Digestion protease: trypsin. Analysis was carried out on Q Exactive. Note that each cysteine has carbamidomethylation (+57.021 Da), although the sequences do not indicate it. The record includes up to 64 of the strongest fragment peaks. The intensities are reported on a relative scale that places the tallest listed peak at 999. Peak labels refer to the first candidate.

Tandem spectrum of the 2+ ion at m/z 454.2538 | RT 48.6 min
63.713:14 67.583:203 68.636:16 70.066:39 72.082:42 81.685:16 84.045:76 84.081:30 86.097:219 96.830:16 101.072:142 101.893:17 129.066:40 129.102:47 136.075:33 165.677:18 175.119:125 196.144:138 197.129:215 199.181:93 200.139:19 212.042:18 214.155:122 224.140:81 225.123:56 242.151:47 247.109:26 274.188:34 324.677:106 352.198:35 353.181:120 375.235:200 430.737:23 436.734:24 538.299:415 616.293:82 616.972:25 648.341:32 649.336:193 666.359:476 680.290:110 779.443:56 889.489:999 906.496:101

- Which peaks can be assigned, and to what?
  72.082 -> immonium V, 84.045 -> immonium Q-NH3, 86.097 -> immonium L/I, 101.072 -> a1, 136.075 -> immonium Y, 175.119 -> y1, 214.155 -> a2, 224.140 -> b2-H2O, 225.123 -> b2-NH3, 242.151 -> b2, 274.188 -> y2, 324.677 -> y5-H2O(2+), 352.198 -> b3-H2O, 353.181 -> b3-NH3, 375.235 -> y3, 538.299 -> y4, 648.341 -> y5-H2O, 649.336 -> y5-NH3, 666.359 -> y5, 779.443 -> y6

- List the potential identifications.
  QLQYTVR, probability 0.99

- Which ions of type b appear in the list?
  b2.

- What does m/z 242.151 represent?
  The peak at m/z 242.151 belongs to b2, i.e. the first 2 residues (QL), charge 1+.